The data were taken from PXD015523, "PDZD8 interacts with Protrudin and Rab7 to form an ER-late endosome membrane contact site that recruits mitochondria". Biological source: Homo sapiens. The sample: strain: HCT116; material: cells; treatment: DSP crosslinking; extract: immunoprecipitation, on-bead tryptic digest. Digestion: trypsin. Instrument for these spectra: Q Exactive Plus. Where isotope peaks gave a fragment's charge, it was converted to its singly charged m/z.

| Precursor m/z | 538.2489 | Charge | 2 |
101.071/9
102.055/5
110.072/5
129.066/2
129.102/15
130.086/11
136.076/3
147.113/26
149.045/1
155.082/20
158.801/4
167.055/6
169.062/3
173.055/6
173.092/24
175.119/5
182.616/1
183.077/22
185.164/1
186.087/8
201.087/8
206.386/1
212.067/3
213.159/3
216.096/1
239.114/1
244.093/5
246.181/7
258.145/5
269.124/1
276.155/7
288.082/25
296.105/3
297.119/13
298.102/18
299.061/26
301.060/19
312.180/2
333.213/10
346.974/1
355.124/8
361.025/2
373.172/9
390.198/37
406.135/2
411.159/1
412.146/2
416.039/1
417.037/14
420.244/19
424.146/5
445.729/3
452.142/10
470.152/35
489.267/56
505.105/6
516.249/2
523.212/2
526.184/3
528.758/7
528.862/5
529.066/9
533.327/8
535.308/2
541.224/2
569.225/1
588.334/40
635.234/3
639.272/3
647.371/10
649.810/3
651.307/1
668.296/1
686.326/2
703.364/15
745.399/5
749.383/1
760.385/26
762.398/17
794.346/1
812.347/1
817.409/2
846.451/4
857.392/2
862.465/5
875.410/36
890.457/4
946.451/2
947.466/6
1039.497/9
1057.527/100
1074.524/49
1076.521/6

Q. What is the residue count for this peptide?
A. 10 amino acid residues.

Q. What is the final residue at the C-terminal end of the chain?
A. Lysine, symbol K.

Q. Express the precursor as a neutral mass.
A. 1074.483 Da. Working: subtract the proton mass 1.00728 from the m/z, then multiply by 2.

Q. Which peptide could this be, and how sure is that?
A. EADGDVVNEK 0.99

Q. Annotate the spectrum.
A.
102.055,a1
129.102,y1-H2O
130.086,y1-NH3
147.113,y1
173.055,int. DG
173.092,a2
183.077,b2-H2O
201.087,b2
216.096,int. NE-CO
244.093,int. NE
258.145,y2-H2O
276.155,y2
288.082,int. DGD
298.102,b3-H2O
355.124,b4-H2O
373.172,y3-NH3
390.198,y3
470.152,b5-H2O
489.267,y4
569.225,b6-H2O
588.334,y5
703.364,y6
760.385,y7
857.392,y8-H2O
875.410,y8
946.451,y9